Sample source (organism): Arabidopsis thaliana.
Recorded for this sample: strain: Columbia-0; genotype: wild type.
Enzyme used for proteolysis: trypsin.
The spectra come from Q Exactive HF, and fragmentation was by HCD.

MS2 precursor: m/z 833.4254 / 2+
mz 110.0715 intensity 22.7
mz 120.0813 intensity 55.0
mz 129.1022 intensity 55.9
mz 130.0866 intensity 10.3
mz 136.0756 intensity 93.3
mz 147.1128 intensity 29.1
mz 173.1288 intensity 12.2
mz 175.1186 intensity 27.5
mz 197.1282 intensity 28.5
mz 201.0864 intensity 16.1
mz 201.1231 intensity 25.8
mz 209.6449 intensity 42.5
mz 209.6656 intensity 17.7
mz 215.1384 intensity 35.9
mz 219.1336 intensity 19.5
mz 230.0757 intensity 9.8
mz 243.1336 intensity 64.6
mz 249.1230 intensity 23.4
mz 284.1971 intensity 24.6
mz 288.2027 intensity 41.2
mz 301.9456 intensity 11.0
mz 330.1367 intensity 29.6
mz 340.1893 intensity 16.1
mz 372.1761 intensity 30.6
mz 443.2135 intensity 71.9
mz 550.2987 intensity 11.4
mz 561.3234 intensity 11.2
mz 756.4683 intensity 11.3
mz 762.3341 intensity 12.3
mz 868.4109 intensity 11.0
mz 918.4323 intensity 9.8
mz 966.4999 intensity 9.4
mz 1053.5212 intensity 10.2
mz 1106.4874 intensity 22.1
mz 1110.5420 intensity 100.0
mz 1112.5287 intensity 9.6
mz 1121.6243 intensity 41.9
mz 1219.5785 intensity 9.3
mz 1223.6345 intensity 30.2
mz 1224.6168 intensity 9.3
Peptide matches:
* LEEAIGSTDTVFDLR	strong
Mass error: +6.3 ppm; Explained intensity: 47%; Backbone bonds with an ion: 8 of 14; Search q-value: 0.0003; Residues the ladder does not order: L1-E2, S7-V11, F12-D13
Fragment annotation:
  1110.5420 y(10)
  443.2135 b(4)
  243.1336 b(2)
  120.0813 imm(F)
  288.2027 y(2)
  215.1384 a(2)
  372.1761 b(3)
  1223.6345 y(11)
  175.1186 y(1)
  201.1231 internal TV
  201.0864 internal EA
  173.1288 internal TV-CO
  550.2987 y(4)
  1053.5212 y(9)